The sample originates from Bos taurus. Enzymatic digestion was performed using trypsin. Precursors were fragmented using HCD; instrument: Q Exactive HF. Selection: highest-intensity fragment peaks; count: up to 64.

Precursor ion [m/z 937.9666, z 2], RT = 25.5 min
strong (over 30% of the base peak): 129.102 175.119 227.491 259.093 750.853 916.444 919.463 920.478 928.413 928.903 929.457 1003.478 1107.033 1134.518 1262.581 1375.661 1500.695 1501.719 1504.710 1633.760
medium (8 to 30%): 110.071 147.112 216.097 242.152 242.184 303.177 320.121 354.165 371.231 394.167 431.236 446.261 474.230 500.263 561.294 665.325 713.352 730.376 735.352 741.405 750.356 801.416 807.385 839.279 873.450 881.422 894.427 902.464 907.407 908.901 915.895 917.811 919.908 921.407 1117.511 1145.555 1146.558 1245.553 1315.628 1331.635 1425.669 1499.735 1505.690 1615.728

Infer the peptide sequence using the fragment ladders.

The precursor m/z of 937.9666 at charge 2+ translates to a neutral mass of 1873.919 Da.

Starting from water plus a proton (19.018), the y series reads from the C-terminus:
y1 175.119: +156.101 = R
y2 303.177: +128.058 = Q
y3 431.236: +128.059 = Q
y? 801.416: +370.180 = a stretch of undetermined residues
y? 916.444: +115.028 = D
y? 1003.478: +87.034 = S
y? 1134.518: +131.040 = M
y? 1262.581: +128.063 = Q
y? 1375.661: +113.080 = L/I
y? 1504.710: +129.049 = E
y? 1633.760: +129.050 = E
From the last y ion to the whole peptide (MH+): 241.17 = a gap, perhaps K + L/I

b-ion ladder, read starting at the N-terminus, from a single proton (1.007):
b2 242.184: +241.177 = a gap, perhaps K + L/I
b3 371.231: +129.047 = E
b4 500.263: +129.032 = E
b6 741.405: +241.142 = a gap, perhaps L/I + Q

These singly charged ions give only part of the sequence: {241.177}EELQMSD{370.180}QQR. Mass does not tell L from I, so L stands for either.

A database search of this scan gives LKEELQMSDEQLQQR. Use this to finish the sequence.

LK accounts for the 241.177 gap (calc. 241.179).
EQL accounts for the 370.180 gap (calc. 370.185).
Peptide mass: 1873.920 Da (calculated).

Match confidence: 99%
Labelled peaks:
- 175.119: y1
- 242.152: int LQ
- 242.184: b2
- 259.093: int EE
- 303.177: y2
- 371.231: b3
- 431.236: y3
- 500.263: b4
- 741.405: b6
- 801.416: y6
- 881.422: y14++
- 916.444: y7
- 929.457: precursor-NH3++
- 1003.478: y8
- 1117.511: y9-NH3
- 1134.518: y9
- 1245.553: y10-NH3
- 1262.581: y10
- 1331.635: b11
- 1375.661: y11
- 1504.710: y12
- 1615.728: y13-H2O
- 1633.760: y13